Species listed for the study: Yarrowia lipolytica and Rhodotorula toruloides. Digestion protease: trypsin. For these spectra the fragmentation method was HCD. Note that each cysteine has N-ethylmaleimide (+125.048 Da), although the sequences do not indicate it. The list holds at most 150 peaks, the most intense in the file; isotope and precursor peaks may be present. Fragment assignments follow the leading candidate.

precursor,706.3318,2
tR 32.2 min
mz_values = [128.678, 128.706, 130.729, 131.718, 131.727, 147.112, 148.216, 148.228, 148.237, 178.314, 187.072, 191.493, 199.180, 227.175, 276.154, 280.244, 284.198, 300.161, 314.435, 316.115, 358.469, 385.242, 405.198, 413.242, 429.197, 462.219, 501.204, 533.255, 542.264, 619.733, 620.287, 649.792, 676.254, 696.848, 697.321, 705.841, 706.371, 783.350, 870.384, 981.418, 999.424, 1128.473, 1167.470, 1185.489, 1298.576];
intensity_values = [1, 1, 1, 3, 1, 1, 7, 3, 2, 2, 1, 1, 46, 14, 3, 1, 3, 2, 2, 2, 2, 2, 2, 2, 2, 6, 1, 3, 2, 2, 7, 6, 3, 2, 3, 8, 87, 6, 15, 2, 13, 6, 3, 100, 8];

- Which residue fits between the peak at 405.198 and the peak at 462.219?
  The spacing comes out at 57.021. That corresponds to glycine (G), residue mass 57.021.

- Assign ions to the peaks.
  y1 (147.112), y2 (276.154), y3 (405.198), y4 (462.219), y5 (533.255), y6 (620.287), y7 (783.350), y8 (870.384), y9 (999.424), y10 (1128.473), y11 (1185.489), y12 (1298.576), y12 2+ (649.792), b2 (227.175), b3 (284.198), b4 (413.242), y9-H2O (981.418), y11-H2O (1167.470), a2 (199.180), a4 (385.242), parent-H2O 2+ (697.321), internal-GE (187.072), internal-GEE (316.115), internal-IGEE (429.197)

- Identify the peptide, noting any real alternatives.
  IIGEESYSAGEEK
ID confidence: secure

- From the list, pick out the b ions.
  b2, b3 and b4.

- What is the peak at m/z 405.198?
  Peak at m/z 405.198, assigned y3: the last 3 residues (EEK), charge 1+.

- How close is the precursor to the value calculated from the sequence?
  Against the calculated m/z of 706.3330, the error is -1.7 ppm.

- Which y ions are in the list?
  y1, y2, y3, y4, y5, y6, y7, y8, y9, y10, y11 and y12.